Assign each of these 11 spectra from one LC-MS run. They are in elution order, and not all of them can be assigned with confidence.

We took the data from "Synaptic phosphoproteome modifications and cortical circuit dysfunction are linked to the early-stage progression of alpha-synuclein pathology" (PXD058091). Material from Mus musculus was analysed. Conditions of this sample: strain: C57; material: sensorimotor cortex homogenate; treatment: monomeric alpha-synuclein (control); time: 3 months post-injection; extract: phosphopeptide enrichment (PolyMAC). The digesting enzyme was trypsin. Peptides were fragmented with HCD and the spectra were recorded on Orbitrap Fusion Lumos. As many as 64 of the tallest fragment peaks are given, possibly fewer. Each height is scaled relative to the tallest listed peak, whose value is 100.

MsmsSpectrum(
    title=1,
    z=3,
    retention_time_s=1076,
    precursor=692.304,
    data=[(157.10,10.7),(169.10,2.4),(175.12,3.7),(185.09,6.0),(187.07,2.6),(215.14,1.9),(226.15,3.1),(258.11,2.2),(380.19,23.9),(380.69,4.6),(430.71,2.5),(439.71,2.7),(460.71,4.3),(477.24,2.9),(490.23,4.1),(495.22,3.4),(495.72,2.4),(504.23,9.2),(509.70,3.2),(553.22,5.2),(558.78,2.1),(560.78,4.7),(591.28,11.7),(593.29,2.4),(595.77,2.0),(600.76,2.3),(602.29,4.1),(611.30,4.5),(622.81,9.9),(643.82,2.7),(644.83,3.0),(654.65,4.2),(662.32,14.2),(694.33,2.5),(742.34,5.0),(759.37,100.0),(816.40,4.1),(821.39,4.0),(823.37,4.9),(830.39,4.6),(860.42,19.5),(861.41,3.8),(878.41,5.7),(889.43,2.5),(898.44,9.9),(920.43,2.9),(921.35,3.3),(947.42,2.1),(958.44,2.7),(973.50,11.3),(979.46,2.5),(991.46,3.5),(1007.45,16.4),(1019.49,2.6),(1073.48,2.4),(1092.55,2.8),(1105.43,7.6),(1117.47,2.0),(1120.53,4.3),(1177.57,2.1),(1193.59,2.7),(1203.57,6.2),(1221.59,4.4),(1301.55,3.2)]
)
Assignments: no assignments
Rank 1: unassigned

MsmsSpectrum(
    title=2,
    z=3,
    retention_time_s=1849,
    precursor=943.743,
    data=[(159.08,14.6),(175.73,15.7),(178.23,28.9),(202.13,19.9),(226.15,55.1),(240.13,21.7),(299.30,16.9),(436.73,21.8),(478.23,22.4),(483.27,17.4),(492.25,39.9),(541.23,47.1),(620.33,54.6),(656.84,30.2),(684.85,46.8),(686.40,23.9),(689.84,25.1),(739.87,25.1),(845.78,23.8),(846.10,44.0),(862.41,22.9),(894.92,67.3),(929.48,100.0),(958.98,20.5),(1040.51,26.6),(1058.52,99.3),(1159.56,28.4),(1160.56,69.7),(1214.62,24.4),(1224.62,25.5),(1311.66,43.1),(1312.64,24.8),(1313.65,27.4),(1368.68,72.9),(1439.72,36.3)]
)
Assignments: y6 (686.40); y8^2 (436.73); y9 (929.48); y10 (1058.52); y12 (1214.62); y13 (1311.66); y14 (1368.68); y14^2 (684.85); y15 (1439.72); y10-H2O (1040.51); b3-H2O (240.13); b5-H3PO4 (483.27); b6-H3PO4 (620.33); int GT (159.08); int KP (226.15)
Rank 1: GSLS[+79.9663]RHPS[+79.9663]S[+79.9663]QLAGPGVEGGEGTQKPR
Certainty: 45%
Runners-up: GS[+79.9663]LSRHPS[+79.9663]S[+79.9663]QLAGPGVEGGEGTQKPR 40%; another sequence or form 15%

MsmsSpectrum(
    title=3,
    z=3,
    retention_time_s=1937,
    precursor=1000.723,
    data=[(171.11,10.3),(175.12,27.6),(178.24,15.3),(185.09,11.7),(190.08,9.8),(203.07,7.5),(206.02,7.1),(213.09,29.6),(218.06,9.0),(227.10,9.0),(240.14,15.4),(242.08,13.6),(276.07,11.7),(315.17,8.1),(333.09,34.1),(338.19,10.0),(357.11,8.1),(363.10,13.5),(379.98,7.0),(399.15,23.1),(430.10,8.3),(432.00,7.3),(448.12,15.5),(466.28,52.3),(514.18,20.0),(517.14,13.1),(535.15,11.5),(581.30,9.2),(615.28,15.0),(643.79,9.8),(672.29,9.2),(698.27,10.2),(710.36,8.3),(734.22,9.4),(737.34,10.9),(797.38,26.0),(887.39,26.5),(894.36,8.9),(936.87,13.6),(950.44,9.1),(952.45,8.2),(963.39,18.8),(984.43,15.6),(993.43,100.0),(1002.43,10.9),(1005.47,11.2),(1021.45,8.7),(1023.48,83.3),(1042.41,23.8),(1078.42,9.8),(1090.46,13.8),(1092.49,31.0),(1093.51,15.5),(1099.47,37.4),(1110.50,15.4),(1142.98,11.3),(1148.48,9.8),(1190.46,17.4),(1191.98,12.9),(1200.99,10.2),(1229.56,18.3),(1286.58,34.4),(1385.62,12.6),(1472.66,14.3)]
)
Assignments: y1 (175.12); y2 (338.19); y3 (466.28); y4 (581.30); y5 (710.36); y6 (797.38); y8 (1023.48); y9 (1190.46); y18^2 (1042.41); y21^2 (1191.98); b2 (171.11); y8-H2O (1005.47); y9-H3PO4 (1092.49); y10-H3PO4 (1229.56); y10-H3PO4^2 (615.28); y11-H3PO4 (1286.58); y11-H3PO4^2 (643.79); y13-H3PO4 (1472.66); y16-H3PO4^2 (887.39); y18-H3PO4^2 (993.43); y20-H3PO4^2 (1099.47); y21-H3PO4^2 (1142.98); int SP (185.09); int DS (203.07); int PD (213.09); int GC[+57.0215] (218.06); int PE (227.10); int C[+57.0215]D (276.07); int N[+0.9840]GC[+57.0215] (333.09); int C[+57.0215]DS (363.10); int DPDA (399.15); int PDADD (514.18)
Rank 1: GLN[+0.9840]GC[+57.0215]DSPDPDADDSVGHS[+79.9663]PESEDKYR
Certainty: 85%
Runners-up: GLNGC[+57.0215]DSPDPDADDSVGHS[+79.9663]PESEDKYR as its M+1 isotope 5%

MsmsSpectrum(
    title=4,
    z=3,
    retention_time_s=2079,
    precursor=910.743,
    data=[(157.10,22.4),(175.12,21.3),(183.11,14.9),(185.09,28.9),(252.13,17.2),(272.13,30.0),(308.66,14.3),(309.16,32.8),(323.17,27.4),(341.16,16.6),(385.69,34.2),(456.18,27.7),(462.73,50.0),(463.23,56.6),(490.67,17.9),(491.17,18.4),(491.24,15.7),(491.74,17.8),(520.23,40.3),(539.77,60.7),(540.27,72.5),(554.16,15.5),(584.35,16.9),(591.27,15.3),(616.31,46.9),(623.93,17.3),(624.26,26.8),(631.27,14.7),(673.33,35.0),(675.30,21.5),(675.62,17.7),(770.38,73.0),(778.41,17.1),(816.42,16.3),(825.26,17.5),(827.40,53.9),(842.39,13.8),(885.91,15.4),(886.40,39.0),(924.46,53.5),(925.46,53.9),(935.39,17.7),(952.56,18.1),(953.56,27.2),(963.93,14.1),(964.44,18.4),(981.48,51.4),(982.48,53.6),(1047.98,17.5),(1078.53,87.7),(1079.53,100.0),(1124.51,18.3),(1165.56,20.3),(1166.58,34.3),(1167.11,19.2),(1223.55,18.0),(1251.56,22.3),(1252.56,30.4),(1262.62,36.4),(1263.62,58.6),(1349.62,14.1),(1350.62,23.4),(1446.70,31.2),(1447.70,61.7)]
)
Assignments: no assignments
Rank 1: no reliable match

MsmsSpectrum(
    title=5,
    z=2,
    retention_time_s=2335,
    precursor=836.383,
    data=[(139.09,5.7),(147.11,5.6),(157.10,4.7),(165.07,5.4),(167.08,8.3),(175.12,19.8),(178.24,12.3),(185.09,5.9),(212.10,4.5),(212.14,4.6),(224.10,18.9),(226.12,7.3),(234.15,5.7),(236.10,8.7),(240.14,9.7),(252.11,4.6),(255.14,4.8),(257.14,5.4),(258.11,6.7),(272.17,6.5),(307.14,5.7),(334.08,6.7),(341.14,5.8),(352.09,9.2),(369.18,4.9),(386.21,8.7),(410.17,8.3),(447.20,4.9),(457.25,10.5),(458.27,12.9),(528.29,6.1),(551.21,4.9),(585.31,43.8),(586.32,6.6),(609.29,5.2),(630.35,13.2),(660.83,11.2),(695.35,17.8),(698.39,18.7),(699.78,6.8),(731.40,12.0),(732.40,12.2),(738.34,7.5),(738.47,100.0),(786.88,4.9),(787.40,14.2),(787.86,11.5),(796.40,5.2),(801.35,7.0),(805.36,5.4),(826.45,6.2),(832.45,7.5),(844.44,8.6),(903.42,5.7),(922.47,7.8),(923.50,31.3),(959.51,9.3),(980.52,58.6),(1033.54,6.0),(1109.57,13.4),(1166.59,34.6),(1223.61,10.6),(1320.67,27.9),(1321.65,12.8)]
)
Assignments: y1 (175.12); y2 (272.17); y4 (386.21); y5 (457.25); y6 (528.29); y7 (585.31); y8 (698.39); y9 (826.45); y10 (923.50); y11 (980.52); y12 (1109.57); y13 (1166.59); y14 (1223.61); y15 (1320.67); y15^2 (660.83); y17^2 (787.86); b2 (185.09); b3 (352.09); y2-NH3 (255.14); y16-H3PO4^2 (695.35); b2-H2O (167.08); b3-H2O (334.08); a2 (157.10); p-H3PO4^2 (787.40); int PGG (212.10); int PQ (226.12); int PGGE (341.14)
Rank 1: PSS[+79.9663]PGGEGPQLGAAGGPR
Certainty: 98%
Runners-up: n/a

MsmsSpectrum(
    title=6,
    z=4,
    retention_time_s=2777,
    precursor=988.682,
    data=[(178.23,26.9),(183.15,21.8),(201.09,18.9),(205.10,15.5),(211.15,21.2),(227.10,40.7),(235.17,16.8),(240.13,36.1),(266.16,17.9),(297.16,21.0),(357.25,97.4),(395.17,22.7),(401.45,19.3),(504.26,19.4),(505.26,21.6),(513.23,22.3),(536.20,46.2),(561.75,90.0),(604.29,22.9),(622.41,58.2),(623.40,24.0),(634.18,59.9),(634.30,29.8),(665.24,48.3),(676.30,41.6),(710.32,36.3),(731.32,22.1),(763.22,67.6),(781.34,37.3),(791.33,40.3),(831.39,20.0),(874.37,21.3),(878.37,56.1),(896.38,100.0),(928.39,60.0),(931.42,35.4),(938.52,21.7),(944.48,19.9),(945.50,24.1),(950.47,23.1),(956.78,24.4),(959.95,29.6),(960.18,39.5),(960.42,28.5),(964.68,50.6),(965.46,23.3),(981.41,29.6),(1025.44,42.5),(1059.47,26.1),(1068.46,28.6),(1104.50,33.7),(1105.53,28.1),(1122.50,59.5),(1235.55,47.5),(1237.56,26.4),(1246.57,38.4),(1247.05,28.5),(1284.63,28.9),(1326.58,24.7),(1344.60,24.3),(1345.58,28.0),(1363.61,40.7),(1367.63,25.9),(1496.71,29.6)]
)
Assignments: y7 (676.30); y8 (791.33); y9 (928.39); y10 (1025.44); y10^2 (513.23); y11 (1122.50); y11^2 (561.75); b7 (634.30); b14-NH3 (1367.63); b24-H2O^2 (1247.05)
Rank 1: VPGGGEHPAQPNGWQYSS[+79.9663]PSRPGSTAFPPHDGDSGGQR
Certainty: 30%
Runners-up: VPGGGEHPAQPNGWQY[+79.9663]SSPSRPGSTAFPPHDGDSGGQR 10%; VPGGGEHPAQPNGWQYS[+79.9663]SPSRPGSTAFPPHDGDSGGQR 10%; VPGGGEHPAQPNGWQYSSPS[+79.9663]RPGSTAFPPHDGDSGGQR 5%; another sequence or form 45%

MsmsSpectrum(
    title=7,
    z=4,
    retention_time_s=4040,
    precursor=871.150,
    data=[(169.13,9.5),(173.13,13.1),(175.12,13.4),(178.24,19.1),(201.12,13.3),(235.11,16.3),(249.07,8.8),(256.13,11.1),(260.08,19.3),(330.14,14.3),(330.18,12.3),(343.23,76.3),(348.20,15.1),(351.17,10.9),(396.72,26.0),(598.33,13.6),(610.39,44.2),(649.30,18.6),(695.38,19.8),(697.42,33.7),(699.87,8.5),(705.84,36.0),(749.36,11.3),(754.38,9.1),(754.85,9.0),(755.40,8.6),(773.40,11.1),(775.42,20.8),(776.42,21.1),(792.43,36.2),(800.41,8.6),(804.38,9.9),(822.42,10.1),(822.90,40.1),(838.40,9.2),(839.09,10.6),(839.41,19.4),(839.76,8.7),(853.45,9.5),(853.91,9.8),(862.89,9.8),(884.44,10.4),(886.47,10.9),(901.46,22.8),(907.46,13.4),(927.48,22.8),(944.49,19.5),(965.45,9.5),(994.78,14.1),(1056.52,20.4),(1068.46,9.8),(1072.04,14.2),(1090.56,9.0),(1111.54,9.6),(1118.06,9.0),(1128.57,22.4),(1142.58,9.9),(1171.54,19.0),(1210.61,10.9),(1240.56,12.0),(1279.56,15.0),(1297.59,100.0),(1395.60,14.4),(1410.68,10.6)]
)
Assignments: y1 (175.12); y6 (598.33); y7 (695.38); y7^2 (348.20); y8 (792.43); y8^2 (396.72); b8 (800.41); b9 (901.46); b20^2 (1068.46); y8-NH3 (775.42); y12-H2O (1240.56); b9-NH3 (884.44); b13-H3PO4 (1297.59); b13-H3PO4^2 (649.30); b15-H3PO4^2 (754.38); b22-H3PO4^2 (1111.54); int PAS (256.13); y8-NH3 iso1 (776.42)
Rank 1: KGTTPSDLTPDDS[+79.9663]PLQSFPASPTST[+79.9663]PPPAPASR as its M+1 isotope
Certainty: 25%
Runners-up: KGTTPSDLTPDDS[+79.9663]PLQSFPAS[+79.9663]PTSTPPPAPASR as its M+1 isotope 15%; KGTTPSDLTPDDS[+79.9663]PLQSFPASPTS[+79.9663]TPPPAPASR as its M+1 isotope 15%; KGTTPSDLTPDDS[+79.9663]PLQSFPASPT[+79.9663]STPPPAPASR as its M+1 isotope 10%; another sequence or form 35%

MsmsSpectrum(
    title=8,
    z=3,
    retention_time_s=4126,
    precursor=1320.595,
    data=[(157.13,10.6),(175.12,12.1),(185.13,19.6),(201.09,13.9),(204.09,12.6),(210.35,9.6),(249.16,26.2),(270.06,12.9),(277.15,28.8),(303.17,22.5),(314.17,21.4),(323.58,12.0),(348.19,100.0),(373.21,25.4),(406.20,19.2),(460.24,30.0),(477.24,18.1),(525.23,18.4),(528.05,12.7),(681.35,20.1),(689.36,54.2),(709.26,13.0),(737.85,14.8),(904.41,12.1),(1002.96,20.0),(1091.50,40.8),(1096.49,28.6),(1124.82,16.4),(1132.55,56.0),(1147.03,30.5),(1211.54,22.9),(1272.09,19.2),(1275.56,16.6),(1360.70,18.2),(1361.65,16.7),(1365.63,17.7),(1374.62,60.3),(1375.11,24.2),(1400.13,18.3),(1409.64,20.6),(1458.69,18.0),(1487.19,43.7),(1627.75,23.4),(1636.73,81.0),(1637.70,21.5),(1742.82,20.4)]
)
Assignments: y1 (175.12); y2 (303.17); y6 (689.36); y12 (1360.70); y18^2 (1002.96); b2 (185.13); b3 (348.19); y13-NH3 (1458.69); y25-NH3^2 (1365.63); a2 (157.13); int YLE (406.20)
Rank 1: ALYLEPSDGVS[+79.9663]PTQETGEAQSQDDERSALDVASEQR as its M+1 isotope
Certainty: 30%
Runners-up: ALYLEPSDGVSPT[+79.9663]QETGEAQSQDDERSALDVASEQR as its M+1 isotope 10%; ALYLEPSDGVSPTQET[+79.9663]GEAQSQDDERSALDVASEQR as its M+1 isotope 5%; ALYLEPS[+79.9663]DGVSPTQETGEAQSQDDERSALDVASEQR as its M+1 isotope 5%; another sequence or form 50%

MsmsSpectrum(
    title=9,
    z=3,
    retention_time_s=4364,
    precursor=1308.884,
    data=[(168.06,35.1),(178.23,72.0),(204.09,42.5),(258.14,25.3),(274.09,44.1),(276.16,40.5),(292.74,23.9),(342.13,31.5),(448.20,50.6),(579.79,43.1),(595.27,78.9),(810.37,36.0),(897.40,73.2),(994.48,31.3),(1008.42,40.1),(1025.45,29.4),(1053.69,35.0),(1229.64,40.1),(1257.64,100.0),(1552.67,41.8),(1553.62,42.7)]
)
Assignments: y2 (276.16); y4 (448.20); y5 (595.27); y7 (810.37); y8 (897.40); y9 (1025.45); y13 (1552.67); b11^2 (579.79); b12 (1257.64); b18^2 (994.48); y2-H2O (258.14); y9-NH3 (1008.42); int PED (342.13)
Rank 1: KC[+57.0215]TIAGVAYGHVPEPEDYGC[+57.0215]S[+79.9663]PDEWQSSQFGDEK as its M+1 isotope
Certainty: 85%
Runners-up: another sequence or form 15%

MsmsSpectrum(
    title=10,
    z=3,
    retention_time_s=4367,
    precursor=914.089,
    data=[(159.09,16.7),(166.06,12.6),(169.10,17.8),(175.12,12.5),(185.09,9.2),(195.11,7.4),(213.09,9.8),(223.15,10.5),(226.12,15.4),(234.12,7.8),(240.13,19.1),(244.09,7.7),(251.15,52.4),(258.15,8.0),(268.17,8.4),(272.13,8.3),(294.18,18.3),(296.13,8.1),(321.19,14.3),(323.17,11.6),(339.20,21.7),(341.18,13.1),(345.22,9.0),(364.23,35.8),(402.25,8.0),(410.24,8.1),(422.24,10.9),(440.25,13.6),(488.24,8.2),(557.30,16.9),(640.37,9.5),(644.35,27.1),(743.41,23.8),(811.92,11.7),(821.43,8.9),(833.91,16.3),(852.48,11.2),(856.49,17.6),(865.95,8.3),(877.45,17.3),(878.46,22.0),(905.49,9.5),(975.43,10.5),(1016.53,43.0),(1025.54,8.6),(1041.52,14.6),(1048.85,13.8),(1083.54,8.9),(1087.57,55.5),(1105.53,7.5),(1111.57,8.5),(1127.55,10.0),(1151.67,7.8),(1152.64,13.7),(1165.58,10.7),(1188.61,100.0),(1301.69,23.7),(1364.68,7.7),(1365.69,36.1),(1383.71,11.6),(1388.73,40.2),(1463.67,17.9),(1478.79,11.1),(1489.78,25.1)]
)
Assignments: y1 (175.12); y16-H3PO4^2 (811.92); b3-H2O (244.09)
Rank 1: SSSC[+57.0215]GDAELLGQAT[+79.9663]LPVGSPSRPMSR
Certainty: 35%
Runners-up: another sequence or form 65%

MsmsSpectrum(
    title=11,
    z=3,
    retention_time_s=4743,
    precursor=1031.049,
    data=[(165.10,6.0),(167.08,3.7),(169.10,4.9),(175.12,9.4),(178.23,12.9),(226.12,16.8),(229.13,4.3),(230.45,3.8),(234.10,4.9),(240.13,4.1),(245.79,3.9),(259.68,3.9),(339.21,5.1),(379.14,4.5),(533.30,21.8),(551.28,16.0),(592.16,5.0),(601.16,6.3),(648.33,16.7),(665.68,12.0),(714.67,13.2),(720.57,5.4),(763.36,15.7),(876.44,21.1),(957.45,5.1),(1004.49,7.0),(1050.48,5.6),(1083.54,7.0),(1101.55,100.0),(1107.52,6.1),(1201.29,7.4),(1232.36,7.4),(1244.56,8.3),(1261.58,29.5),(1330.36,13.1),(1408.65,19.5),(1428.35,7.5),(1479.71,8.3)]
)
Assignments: y1 (175.12); y5 (533.30); y6 (648.33); y7 (763.36); y8 (876.44); y9 (1004.49); y10 (1101.55); y10^2 (551.28); y11 (1261.58); y12 (1408.65); y13 (1479.71); b11 (1428.35); b11^2 (714.67); y2-NH3 (229.13); y10-H2O (1083.54); y11-NH3 (1244.56); b10-H3PO4^2 (601.16); b11-H3PO4 (1330.36); b11-H3PO4^2 (665.68); int PQ (226.12); int PQL (339.21); int AFC[+57.0215] (379.14)
Rank 1: ATDS[+79.9663]HS[+79.9663]DS[+79.9663]EEELAAFC[+57.0215]PQLDDSTVAR
Certainty: 30%
Runners-up: AT[+79.9663]DS[+79.9663]HS[+79.9663]DSEEELAAFC[+57.0215]PQLDDSTVAR 20%; AT[+79.9663]DSHS[+79.9663]DS[+79.9663]EEELAAFC[+57.0215]PQLDDSTVAR 20%; AT[+79.9663]DS[+79.9663]HSDS[+79.9663]EEELAAFC[+57.0215]PQLDDSTVAR 20%